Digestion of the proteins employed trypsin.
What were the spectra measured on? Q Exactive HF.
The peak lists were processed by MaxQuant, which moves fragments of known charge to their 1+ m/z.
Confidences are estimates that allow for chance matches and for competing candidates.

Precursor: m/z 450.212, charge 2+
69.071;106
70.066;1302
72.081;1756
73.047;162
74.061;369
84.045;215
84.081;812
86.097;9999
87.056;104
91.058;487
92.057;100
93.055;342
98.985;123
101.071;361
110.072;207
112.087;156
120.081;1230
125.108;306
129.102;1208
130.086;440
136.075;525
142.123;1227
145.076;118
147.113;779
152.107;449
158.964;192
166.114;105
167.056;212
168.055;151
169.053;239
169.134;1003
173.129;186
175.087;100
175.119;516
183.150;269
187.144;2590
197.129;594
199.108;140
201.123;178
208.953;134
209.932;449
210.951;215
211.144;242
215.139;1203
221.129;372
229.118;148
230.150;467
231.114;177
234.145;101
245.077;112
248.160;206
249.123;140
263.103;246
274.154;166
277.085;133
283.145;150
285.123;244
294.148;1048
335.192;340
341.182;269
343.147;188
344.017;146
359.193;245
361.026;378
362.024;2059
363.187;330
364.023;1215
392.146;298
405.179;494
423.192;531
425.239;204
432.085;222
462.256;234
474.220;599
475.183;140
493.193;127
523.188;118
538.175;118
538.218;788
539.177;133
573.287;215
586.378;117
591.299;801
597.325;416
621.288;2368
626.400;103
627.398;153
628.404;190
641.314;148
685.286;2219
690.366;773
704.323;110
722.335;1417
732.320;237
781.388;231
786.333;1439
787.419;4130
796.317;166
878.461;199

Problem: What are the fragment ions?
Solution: {"147.113": "y1", "294.148": "y2", "423.192": "y3", "538.218": "y4", "685.286": "y5", "343.147": "y5++", "786.333": "y6", "215.139": "b2", "129.102": "y1-H2O", "130.086": "y1-NH3", "230.150": "y2-CH4SO", "359.193": "y3-CH4SO", "405.179": "y3-H2O", "474.220": "y4-CH4SO", "621.288": "y5-CH4SO", "722.335": "y6-CH4SO", "197.129": "b2-H2O", "187.144": "a2", "392.146": "int(FDE)", "493.193": "int(TFDE)", "539.177": "int(FDEM(ox))", "74.061": "imm(T)", "84.045": "imm(E-H2O)", "84.081": "imm(K-NH3)", "86.097": "imm(L/I)", "120.081": "imm(F)"}

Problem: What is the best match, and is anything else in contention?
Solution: LTFDEM(ox)K (0.99)

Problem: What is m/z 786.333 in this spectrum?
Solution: The ion y6 gives the peak at m/z 786.333; it corresponds to the last 6 residues (TFDEMK), charge 1+.

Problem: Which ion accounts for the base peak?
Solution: Ion imm(L/I) is the peak at m/z 86.097: the immonium ion of leucine or isoleucine.